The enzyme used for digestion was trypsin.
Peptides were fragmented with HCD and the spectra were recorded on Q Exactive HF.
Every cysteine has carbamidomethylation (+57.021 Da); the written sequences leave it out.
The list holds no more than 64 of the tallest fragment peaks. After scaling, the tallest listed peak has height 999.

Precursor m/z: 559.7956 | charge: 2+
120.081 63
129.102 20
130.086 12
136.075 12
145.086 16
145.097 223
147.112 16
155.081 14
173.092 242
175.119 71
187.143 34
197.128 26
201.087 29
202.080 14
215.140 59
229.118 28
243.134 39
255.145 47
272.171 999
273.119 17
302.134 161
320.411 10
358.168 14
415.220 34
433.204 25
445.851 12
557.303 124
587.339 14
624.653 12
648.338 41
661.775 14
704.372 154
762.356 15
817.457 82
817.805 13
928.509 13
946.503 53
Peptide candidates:
1. TAELFGIDPR (99%)
Mods: none
Chemical formula: C50H79N13O16
Monoisotopic mass: 1117.5768 Da
Precursor mass error: -0.1 ppm
Explained intensity: 87%
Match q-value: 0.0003
Order not shown by the fragments: T1-A2, G6-D8
Identified fragments: 120.081 (Imm-F) | 145.097 (a2) | 155.081 (b2-H2O) | 173.092 (b2) | 175.119 (y1) | 201.087 (int AE) | 215.140 (int EL-CO) | 229.118 (int ID) | 243.134 (int EL) | 255.145 (y2-NH3) | 272.171 (y2) | 302.134 (b3) | 415.220 (b4) | 557.303 (y5) | 704.372 (y6) | 817.457 (y7) | 946.503 (y8)